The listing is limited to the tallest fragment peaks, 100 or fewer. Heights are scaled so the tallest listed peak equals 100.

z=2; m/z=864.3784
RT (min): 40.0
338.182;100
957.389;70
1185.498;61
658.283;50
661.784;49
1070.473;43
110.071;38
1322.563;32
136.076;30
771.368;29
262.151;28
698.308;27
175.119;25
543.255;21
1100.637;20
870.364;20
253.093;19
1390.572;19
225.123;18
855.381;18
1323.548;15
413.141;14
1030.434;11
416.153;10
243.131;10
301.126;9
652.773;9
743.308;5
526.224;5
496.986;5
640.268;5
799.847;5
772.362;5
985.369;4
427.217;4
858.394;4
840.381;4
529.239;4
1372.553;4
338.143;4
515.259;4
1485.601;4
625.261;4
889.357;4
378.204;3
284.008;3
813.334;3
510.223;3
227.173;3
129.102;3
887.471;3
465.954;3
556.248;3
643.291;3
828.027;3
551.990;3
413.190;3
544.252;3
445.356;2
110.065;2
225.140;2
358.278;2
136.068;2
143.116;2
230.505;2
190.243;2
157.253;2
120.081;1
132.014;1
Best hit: [+42.0106]-SLYHDISGDTSGDYR
Conf.: 99%
Modifications: acetylation on the N-terminus; Calculated mass: 1726.7435 Da; Error: -0.7 ppm; Explained intensity: 82%; Protein's organism: Homo sapiens; Stretches of unproven order: T10-S11, G12-D13
Fragment matches: 110.07 immonium H | 136.08 immonium Y | 175.12 y1 | 225.12 b2-H2O | 243.13 b2 | 253.09 int. HD | 301.13 int. YH | 338.18 y2 | 378.20 a3 | 416.15 int. YHD | 510.22 y4 | 515.26 a4 | 529.24 int. LYHD | 543.26 b4 | 640.27 b5-H2O | 652.77 y12-H2O^2+ | 658.28 b5 | 661.78 y12^2+ | 698.31 y6 | 743.31 y13^2+ | 771.37 b6 | 799.85 y14^2+ | 813.33 y7 | 840.38 b7-H2O | 855.38 p-H2O^2+ | 858.39 b7 | 870.36 y8 | 957.39 y9 | 1030.43 b9 | 1070.47 y10 | 1185.50 y11 | 1322.56 y12 | 1372.55 b13-H2O | 1390.57 b13 | 1485.60 y13

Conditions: Sample origin: Homo sapiens. The digest was prepared with trypsin. These are HCD spectra.